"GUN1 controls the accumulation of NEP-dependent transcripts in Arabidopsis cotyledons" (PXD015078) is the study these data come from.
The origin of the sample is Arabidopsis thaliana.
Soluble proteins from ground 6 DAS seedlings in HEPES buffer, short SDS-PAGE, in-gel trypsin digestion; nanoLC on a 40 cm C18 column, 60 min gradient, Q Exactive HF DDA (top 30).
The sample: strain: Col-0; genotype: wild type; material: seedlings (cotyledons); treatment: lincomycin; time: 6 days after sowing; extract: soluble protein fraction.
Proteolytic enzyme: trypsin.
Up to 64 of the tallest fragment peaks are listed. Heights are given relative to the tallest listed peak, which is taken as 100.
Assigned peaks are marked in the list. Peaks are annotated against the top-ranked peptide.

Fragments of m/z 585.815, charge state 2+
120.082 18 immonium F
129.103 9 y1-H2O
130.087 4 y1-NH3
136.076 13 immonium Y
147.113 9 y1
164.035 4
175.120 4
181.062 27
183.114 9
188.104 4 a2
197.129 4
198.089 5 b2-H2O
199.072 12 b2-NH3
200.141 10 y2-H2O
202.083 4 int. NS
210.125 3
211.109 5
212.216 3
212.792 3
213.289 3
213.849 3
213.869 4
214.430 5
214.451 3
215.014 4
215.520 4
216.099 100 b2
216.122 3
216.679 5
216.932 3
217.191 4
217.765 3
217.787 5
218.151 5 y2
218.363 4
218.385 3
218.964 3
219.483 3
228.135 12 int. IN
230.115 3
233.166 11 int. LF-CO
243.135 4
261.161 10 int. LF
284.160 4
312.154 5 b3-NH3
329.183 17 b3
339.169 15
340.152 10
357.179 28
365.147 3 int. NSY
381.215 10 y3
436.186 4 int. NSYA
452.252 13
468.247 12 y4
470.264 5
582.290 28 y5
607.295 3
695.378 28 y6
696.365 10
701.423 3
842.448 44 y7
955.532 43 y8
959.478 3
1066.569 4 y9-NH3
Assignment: SQLFINSYAK
How sure: 0.99
Calculated mass: 1169.6081 Da
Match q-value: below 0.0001
Organism: Arabidopsis thaliana
Residues whose order the peaks leave open: S1-Q2